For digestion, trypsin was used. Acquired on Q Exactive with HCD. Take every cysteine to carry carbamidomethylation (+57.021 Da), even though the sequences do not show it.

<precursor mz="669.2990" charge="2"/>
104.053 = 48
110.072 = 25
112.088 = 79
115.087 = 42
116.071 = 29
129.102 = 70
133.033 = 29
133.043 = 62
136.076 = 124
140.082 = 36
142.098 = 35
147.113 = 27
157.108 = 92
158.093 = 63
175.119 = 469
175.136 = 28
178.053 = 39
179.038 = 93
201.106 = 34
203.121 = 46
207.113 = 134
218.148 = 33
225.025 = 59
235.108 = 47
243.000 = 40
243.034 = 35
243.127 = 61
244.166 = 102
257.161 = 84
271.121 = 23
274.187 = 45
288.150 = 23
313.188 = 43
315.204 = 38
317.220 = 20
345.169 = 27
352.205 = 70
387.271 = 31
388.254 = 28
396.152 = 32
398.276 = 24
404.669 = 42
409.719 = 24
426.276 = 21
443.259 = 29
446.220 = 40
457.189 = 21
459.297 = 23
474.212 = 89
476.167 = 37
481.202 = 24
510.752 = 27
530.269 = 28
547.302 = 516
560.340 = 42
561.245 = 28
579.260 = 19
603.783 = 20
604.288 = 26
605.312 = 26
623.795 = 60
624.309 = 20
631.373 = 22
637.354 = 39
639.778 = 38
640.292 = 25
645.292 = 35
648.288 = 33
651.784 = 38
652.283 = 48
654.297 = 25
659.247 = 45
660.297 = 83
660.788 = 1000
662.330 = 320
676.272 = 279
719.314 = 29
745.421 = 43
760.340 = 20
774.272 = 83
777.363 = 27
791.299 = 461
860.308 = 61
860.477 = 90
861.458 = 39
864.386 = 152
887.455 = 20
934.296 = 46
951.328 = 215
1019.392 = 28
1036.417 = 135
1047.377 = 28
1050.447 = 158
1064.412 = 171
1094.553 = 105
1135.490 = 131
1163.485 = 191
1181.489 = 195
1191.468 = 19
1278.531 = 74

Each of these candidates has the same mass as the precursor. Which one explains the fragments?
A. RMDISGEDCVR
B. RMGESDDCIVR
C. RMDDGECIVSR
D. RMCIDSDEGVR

B, that is, RMGESDDCIVR.

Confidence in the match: near certain
Interpreted peaks: M immonium 104.053; R-NH3 immonium 112.088; C(cam) immonium 133.043; y1-H2O 157.108; y1-NH3 158.093; y1 175.119; y2-NH3 257.161; b2-NH3 271.121; y2 274.187; b2 288.150; b3 345.169; y3 387.271; b7^2 396.152; a4 446.220; b4-NH3 457.189; b4 474.212; b8^2 476.167; y4-NH3 530.269; y4 547.302; b5 561.245; b6-NH3 659.247; precursor-H2O^2 660.297; precursor-NH3^2 660.788; y5 662.330; b6 676.272; b7-NH3 774.272; y6 777.363; b7 791.299; y7 864.386; b8-NH3 934.296; b8 951.328; a9 1036.417; b9-NH3 1047.377; y9 1050.447; b9 1064.412; a10 1135.490; b10 1163.485; y10 1181.489